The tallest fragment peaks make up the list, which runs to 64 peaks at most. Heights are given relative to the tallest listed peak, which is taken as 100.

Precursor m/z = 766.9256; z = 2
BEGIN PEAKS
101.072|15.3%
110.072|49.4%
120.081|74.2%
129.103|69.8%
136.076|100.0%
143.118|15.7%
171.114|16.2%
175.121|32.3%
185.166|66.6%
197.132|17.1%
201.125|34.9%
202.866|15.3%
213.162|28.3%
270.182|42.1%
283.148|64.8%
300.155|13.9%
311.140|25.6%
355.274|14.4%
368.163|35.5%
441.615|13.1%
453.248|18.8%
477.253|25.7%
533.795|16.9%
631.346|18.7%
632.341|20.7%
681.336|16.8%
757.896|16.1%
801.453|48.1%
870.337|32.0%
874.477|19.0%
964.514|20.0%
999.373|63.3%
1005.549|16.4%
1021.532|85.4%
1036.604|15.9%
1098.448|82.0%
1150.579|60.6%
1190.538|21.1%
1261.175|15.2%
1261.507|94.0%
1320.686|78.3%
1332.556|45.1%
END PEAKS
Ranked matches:
#1 IVGLEGYGLEVVER (secure, 99%)
Theoretical neutral mass: 1531.8246 Da
Precursor error: +7.8 ppm
Share of listed intensity explained: 38%
Backbone bonds with an ion: 8 of 13
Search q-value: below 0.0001
From protein: Riboflavin biosynthesis protein RibBA (ribBA, A0A8S0WGE8)
Residues: 357-370
Species: Acididesulfobacillus acetoxydans
Observed mass: 1531.837 Da
Order not fixed by the main ion series: I1-V2, G8-L9, E10-E13
Peak annotations:
136.076  Imm-Y
1021.532  y9
1320.686  y12
185.166  a2
1150.579  y10
801.453  y7
270.182  b3
175.121  y1
213.162  b2
632.341  y11++
964.514  y8
631.346  y5

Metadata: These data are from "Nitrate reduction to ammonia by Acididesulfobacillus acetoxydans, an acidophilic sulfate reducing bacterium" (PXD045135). The specimen is from Acididesulfobacillus acetoxydans. Enzyme used for proteolysis: trypsin. MS/MS on Orbitrap Exploris 480, fragmentation by HCD.